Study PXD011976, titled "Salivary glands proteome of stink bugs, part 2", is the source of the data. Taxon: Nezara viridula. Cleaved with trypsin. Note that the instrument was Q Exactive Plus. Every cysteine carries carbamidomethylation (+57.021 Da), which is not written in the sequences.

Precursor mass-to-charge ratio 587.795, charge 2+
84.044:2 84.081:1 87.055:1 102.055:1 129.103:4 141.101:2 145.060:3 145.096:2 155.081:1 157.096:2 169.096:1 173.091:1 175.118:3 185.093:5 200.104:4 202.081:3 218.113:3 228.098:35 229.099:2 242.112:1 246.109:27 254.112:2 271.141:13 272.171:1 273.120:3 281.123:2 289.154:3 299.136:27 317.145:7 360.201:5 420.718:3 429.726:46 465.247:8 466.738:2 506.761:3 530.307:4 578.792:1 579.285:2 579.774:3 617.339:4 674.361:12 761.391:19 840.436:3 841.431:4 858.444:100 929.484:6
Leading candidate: SGTAPSGSGIANR
Estimated probability: 99%
Chemical formula: C46H79N17O19
Monoisotopic mass: 1173.5738 Da
Matched intensity: 88%
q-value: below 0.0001
Measured neutral mass: 1173.575 Da
Order not fixed by the main ion series: S1-G2, G9-I10, A11-N12
Annotated peaks:
| m/z | ion |
|---|---|
| 175.118 | y1+ |
| 360.201 | y3+ |
| 530.307 | y5+ |
| 617.339 | y6+ |
| 674.361 | y7+ |
| 761.391 | y8+ |
| 858.444 | y9+ |
| 429.726 | y9++ |
| 929.484 | y10+ |
| 465.247 | y10++ |
| 145.060 | b2+ |
| 246.109 | b3+ |
| 317.145 | b4+ |
| 840.436 | y9-H2O+ |
| 420.718 | y9-H2O++ |
| 506.761 | y11-H2O++ |
| 228.098 | b3-H2O+ |
| 299.136 | b4-H2O+ |
| 218.113 | a3+ |
| 289.154 | a4+ |
| 578.792 | parent-H2O++ |
| 579.285 | parent-NH3++ |
| 141.101 | internal AP-CO |
| 145.096 | internal TA-CO |
| 155.081 | internal TA-H2O |
| 157.096 | internal PS-CO |
| 169.096 | internal AP |
| 173.091 | internal TA |
| 185.093 | internal PS |
| 202.081 | internal GSG |
| 242.112 | internal PSG |
| 87.055 | Imm-N |